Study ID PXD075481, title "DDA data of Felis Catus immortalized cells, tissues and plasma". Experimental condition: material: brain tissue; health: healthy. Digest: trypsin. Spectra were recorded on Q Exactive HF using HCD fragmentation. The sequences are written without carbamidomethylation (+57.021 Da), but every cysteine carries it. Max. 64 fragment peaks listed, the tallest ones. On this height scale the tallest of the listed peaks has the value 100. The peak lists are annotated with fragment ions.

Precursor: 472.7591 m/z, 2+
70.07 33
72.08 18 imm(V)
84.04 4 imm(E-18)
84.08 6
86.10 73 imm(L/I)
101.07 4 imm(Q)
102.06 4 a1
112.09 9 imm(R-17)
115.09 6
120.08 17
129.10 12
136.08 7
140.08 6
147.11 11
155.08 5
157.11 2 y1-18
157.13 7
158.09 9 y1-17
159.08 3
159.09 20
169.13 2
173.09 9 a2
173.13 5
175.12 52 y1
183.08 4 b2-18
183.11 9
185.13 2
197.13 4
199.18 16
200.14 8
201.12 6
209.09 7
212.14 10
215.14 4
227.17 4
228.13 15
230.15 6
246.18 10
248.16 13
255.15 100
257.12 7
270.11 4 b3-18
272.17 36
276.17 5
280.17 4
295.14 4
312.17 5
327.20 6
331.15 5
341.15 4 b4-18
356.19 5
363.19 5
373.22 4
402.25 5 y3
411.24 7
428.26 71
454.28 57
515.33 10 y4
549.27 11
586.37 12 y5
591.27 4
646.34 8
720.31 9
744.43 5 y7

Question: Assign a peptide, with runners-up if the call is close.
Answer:
  EASAALQVR: very strong

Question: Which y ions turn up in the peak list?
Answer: y1, y3, y4, y5 and y7.

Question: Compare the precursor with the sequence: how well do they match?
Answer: Calculated m/z 472.7616 implies an error of -5.3 ppm.